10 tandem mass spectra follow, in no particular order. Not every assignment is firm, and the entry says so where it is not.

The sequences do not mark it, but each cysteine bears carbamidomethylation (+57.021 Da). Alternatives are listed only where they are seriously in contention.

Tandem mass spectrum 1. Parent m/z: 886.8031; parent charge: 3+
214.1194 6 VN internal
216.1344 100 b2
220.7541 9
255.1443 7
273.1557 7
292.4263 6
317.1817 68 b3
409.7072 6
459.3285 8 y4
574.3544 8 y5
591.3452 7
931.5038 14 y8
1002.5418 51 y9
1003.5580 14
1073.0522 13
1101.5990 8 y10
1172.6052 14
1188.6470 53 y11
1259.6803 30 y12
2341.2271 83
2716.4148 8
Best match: SKTPTTTIVNNNQASVADELDKLAK - good
Modifications: none
Elemental formula: C112H192N32O42
Monoisotopic mass: 2657.3872 Da
Share of listed intensity explained: 67%
Bond coverage: 9 of 24
Protein match: SHOCT domain-containing protein (NVIE_020360, A0A060HLB5)
Residues: 173-197

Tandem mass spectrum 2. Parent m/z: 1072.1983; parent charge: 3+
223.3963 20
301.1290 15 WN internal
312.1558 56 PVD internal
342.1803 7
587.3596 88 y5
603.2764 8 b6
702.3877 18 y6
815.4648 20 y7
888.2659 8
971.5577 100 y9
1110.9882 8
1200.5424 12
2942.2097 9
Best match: TSPPGYGIDINSGEPVDMWNIGVIDPLMVK - tentative

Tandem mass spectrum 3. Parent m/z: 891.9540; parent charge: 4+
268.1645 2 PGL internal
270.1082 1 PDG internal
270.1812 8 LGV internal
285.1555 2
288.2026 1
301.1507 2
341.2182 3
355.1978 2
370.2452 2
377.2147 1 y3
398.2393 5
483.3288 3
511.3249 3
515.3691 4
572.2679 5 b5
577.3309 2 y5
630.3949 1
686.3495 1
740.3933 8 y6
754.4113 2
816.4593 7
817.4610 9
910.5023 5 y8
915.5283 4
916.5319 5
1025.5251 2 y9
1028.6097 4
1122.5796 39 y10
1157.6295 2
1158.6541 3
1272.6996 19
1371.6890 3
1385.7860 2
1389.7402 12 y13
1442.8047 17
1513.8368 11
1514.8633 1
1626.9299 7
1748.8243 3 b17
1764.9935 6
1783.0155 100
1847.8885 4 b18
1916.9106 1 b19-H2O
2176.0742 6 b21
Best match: VDKNDPHNVGGDTQTLGVSLQPGLPDGIYTVTTR - good
Modifications: none
Elemental formula: C153H246N44O54
Monoisotopic mass: 3563.7856 Da
Share of listed intensity explained: 31%
Bond coverage: 10 of 33
Protein match: Copper resistance protein CopC/CopD (NVIE_014310, A0A060HR63)
Residues: 82-115

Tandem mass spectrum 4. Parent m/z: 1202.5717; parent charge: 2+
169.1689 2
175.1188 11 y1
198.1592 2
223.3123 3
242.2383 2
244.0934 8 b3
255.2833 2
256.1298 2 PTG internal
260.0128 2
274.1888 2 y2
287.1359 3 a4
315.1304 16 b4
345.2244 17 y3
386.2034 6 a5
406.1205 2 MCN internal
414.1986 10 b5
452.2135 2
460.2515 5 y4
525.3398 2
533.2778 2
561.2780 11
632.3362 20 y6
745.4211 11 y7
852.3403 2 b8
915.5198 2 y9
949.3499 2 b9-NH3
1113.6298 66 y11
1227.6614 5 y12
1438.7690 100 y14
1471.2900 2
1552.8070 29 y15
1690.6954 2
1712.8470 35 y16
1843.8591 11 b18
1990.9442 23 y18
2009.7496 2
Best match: GADAVFMCNPNNPTGLLATDAVR - firm
Modifications: only the fixed ones
Elemental formula: C101H162N30O34S2
Monoisotopic mass: 2403.1311 Da
Share of listed intensity explained: 91%
Bond coverage: 16 of 22
Protein match: Aminotransferase (NVIE_024330, A0A060HMI5)
Residues: 143-165

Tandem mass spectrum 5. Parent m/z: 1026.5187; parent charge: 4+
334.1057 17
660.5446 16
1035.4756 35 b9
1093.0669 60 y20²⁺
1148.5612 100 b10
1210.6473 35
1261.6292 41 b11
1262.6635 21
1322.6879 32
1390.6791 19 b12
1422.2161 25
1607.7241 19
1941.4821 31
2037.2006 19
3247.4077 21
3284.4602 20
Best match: GDYLERTEALLEAGADTIVVDIAHGHSENALNTVHMIK - tentative

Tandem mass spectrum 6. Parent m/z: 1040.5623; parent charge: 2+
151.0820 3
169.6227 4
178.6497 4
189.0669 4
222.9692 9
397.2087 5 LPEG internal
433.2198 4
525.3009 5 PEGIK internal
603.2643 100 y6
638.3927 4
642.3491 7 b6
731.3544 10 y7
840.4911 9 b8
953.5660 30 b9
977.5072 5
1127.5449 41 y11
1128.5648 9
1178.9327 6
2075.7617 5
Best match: KIVEGDVVLPEGIKPPSSSE - good
Modifications: none
Elemental formula: C92H154N22O32
Monoisotopic mass: 2079.1100 Da
Share of listed intensity explained: 78%
Bond coverage: 5 of 19
Protein match: Uncharacterized protein (NVIE_017230, A0A060HS51)
Residues: 84-103

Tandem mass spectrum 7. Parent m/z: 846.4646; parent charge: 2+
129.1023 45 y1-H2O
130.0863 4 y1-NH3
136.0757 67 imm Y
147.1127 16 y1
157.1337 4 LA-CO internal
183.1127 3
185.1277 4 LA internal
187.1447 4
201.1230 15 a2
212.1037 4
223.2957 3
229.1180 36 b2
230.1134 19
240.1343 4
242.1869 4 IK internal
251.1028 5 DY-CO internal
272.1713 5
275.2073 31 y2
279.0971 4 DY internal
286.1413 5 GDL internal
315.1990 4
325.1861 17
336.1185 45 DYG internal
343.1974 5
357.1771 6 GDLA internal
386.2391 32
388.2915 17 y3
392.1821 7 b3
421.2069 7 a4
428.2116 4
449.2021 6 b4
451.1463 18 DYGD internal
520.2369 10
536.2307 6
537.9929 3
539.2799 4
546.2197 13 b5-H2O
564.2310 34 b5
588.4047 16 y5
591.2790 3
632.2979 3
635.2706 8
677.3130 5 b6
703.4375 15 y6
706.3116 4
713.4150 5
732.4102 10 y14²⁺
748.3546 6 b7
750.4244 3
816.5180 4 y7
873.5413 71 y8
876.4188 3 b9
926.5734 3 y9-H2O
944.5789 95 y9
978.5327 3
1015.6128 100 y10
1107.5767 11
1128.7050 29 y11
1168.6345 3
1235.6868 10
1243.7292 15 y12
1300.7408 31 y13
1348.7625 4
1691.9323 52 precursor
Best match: LDYGDLAAGIDSIIKK - firm
Modifications: none
Elemental formula: C76H126N18O25
Monoisotopic mass: 1690.9142 Da
Share of listed intensity explained: 82%
Bond coverage: 13 of 15
Protein match: DNA double-strand break repair protein Mre11 (mre11, A0A060HH86)
Residues: 254-269

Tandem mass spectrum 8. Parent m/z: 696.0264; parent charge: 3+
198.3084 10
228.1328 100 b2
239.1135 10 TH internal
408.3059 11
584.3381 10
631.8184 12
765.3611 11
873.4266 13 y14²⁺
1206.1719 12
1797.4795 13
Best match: VQIVDDKHAIMHWQTHK - tentative

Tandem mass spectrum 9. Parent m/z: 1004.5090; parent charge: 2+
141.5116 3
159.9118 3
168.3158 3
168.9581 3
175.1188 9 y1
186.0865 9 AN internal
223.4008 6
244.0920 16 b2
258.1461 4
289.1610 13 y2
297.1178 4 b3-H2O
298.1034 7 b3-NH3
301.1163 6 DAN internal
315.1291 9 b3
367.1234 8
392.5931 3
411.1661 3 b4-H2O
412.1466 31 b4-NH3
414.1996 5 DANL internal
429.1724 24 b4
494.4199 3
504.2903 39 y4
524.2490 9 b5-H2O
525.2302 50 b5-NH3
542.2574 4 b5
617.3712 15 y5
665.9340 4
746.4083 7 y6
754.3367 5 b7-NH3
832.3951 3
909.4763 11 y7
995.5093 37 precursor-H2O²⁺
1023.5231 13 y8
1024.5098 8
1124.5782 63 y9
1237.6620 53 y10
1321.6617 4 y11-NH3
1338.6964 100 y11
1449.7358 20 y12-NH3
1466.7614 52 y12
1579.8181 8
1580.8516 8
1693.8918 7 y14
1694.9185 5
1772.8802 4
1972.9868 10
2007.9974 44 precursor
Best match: QDANLQTLTNYEISKNR - firm
Modifications: none
Elemental formula: C84H138N26O31
Monoisotopic mass: 2007.0021 Da
Share of listed intensity explained: 89%
Bond coverage: 14 of 16
Protein match: Threonine--tRNA ligase (thrS, A0A060HL75)
Residues: 191-207

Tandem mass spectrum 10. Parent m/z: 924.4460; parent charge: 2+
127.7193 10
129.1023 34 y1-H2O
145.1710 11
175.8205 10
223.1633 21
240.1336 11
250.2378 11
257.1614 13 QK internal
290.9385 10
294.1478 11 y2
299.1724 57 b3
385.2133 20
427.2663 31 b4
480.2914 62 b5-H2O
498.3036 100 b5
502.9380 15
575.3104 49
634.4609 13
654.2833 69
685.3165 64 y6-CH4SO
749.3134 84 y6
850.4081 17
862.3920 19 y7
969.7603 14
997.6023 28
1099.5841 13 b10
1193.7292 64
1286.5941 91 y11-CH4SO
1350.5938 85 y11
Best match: IGQKAPDFELPDQDM[+15.9949]K - good
Modifications: oxidation on M15
Elemental formula: C80H126N20O28S
Monoisotopic mass: 1846.8771 Da
Share of listed intensity explained: 64%
Bond coverage: 6 of 15
Protein match: Alkyl hydroperoxide reductase (NVIE_013750, A0A060HG58)
Residues: 20-35

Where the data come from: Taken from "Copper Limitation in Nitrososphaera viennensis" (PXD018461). Sample origin: Nitrososphaera viennensis EN76. The sample was digested using trypsin. Which instrument? Q Exactive Plus. Processing: isotope clusters collapsed and converted to charge 1; other peaks left as measured.